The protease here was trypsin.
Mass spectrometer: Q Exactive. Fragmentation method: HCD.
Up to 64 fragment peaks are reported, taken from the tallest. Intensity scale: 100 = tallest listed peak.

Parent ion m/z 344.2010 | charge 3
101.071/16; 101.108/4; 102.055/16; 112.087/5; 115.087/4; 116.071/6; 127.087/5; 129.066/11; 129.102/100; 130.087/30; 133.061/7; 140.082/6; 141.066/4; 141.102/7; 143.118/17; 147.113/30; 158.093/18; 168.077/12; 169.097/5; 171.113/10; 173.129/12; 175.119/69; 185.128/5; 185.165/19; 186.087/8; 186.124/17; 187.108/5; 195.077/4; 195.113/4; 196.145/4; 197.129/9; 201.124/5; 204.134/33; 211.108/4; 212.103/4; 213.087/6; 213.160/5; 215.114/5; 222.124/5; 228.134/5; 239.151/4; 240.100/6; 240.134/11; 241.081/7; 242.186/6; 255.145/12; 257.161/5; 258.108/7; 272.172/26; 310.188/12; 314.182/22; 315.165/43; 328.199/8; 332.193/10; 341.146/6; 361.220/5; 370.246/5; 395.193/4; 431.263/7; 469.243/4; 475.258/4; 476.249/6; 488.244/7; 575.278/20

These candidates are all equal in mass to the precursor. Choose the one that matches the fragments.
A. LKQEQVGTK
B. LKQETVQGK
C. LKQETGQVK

Choice B (LKQETVQGK).

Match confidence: near certain, 99%
Explained peaks: 147.113: y1, 204.134: y2, 332.193: y3, 431.263: y4, 242.186: b2, 370.246: b3, 129.102: y1-H2O, 130.087: y1-NH3, 186.124: y2-H2O, 187.108: y2-NH3, 314.182: y3-H2O, 315.165: y3-NH3, 101.071: Q immonium, 101.108: K immonium, 102.055: E immonium